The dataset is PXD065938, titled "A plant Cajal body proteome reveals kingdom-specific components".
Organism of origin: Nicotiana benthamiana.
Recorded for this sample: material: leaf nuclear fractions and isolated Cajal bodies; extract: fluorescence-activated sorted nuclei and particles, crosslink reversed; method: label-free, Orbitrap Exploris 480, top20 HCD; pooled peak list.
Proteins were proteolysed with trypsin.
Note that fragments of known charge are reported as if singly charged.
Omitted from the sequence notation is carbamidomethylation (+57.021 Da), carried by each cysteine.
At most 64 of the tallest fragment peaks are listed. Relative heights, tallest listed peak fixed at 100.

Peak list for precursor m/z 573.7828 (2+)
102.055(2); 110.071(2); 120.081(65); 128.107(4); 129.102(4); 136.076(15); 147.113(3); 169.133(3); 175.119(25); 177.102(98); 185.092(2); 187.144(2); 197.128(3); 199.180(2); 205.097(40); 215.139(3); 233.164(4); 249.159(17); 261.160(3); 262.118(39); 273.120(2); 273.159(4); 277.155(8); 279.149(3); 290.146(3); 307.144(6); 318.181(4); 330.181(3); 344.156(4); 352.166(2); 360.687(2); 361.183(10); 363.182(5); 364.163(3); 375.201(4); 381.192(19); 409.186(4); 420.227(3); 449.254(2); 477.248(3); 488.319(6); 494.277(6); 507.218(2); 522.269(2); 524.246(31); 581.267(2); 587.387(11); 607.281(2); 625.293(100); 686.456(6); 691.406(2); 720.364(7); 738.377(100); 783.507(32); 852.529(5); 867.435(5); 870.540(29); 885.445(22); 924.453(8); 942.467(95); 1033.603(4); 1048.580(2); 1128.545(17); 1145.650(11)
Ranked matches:
1) GFGFLTYADR [99%]
Monoisotopic mass: 1145.5506 Da
Precursor error: +0.4 ppm
Cleavages seen: 8 of 9
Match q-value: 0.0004
Fragment ions: 120.081 [imm(F)] | 136.076 [imm(Y)] | 175.119 [y1] | 177.102 [a2] | 187.144 [internal-LT-CO] | 197.128 [internal-LT-H2O] | 205.097 [b2] | 215.139 [internal-LT] | 233.164 [internal-FL-CO] | 261.160 [internal-FL] | 262.118 [b3] | 273.120 [y2-NH3] | 290.146 [y2] | 318.181 [internal-GFL] | 344.156 [y3-NH3] | 352.166 [internal-FGF] | 360.687 [y6-H2O++] | 361.183 [y3] | 381.192 [a4] | 409.186 [b4] | 494.277 [a5] | 507.218 [y4-NH3] | 522.269 [b5] | 524.246 [y4] | 607.281 [y5-H2O] | 625.293 [y5] | 720.364 [y6-H2O] | 738.377 [y6] | 867.435 [y7-H2O] | 885.445 [y7] | 924.453 [y8-H2O] | 942.467 [y8]